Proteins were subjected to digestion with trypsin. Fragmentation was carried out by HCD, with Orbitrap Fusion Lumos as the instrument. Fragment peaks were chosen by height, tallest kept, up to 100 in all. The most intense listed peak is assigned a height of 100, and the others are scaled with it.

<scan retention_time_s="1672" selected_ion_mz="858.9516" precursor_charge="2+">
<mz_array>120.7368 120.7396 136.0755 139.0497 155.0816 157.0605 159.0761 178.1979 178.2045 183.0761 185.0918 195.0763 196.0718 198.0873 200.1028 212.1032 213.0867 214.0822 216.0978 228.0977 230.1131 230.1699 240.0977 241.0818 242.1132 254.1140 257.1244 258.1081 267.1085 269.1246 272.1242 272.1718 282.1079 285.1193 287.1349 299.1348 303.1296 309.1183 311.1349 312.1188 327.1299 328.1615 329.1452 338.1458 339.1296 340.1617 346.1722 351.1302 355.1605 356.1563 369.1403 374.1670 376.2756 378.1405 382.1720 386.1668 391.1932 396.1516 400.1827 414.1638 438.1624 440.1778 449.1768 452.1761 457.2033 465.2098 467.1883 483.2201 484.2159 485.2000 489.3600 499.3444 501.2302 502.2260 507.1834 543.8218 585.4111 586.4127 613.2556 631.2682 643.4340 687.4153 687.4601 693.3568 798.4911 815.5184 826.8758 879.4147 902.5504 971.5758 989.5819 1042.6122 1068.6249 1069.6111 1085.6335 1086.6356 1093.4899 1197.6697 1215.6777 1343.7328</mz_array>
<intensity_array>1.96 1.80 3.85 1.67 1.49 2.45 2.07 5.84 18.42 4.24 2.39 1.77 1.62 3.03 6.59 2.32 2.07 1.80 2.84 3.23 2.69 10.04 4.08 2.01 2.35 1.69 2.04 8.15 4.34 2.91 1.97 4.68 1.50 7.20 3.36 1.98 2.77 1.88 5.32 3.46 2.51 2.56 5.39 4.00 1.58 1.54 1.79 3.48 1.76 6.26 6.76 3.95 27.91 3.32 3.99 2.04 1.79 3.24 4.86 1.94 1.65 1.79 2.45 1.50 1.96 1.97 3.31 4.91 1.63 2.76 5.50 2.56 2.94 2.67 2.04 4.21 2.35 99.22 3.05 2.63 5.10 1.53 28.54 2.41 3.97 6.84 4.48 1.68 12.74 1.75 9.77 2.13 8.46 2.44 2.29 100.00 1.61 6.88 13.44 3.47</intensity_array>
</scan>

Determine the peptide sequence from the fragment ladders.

The precursor's neutral mass is 1715.889 Da, given m/z 858.9516 and charge 2+.

y ladder from the C-terminus, baseline water + proton = 19.018:
y1 376.2756: +357.2578 = K(+229.16)
y2 489.3600: +113.0844 = L/I
y3 586.4127: +97.0527 = P
y4 687.4601: +101.0474 = T
y5 815.5184: +128.0583 = Q
y6 902.5504: +87.0320 = S
y7 989.5819: +87.0315 = S
y8 1086.6356: +97.0537 = P
y9 1215.6777: +129.0421 = E
y10 1343.7328: +128.0551 = Q
MH+ - last y ion: 373.16 = residues left unassigned

b ions, from the N-terminus, starting at a proton (1.007):
b(n) 216.0978: +215.0905 = a gap consistent with N + T, or Q + S
b(n) 303.1296: +87.0318 = S
b(n) 374.1670: +71.0374 = A
b(n) 502.2260: +128.0590 = Q
b(n) 631.2682: +129.0422 = E

These steps get as far as [gap 215.0905]SAQEPSSQTPLK[+229.1629], leaving the gaps open. Any L could be I.

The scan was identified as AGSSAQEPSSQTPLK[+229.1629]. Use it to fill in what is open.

AGS weighs 215.091, for the gap of 215.0905.
Whole peptide: calculated 1715.889 Da, measured 1715.889.

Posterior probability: 99%
Ions assigned:
376.28,y1
489.36,y2
586.41,y3
687.46,y4
815.52,y5
902.55,y6
989.58,y7
1086.64,y8
543.82,y8++
1215.68,y9
1343.73,y10
216.10,b3
303.13,b4
374.17,b5
502.23,b6
631.27,b7
798.49,y5-NH3
971.58,y7-H2O
1068.62,y8-H2O
1069.61,y8-NH3
1197.67,y9-H2O
198.09,b3-H2O
285.12,b4-H2O
356.16,b5-H2O
484.22,b6-H2O
485.20,b6-NH3
613.26,b7-H2O
346.17,a5
159.08,internal SA
185.09,internal PS
200.10,internal AQ
212.10,internal QT-H2O
230.11,internal QT
240.10,internal QE-H2O
254.11,internal PSS-H2O
258.11,internal QE
269.12,internal SAQ-H2O
272.12,internal PSS
287.13,internal SAQ
311.13,internal AQE-H2O
329.15,internal AQE
355.16,internal QEP
400.18,internal PSSQ
501.23,internal PSSQT
230.17,cleaved tag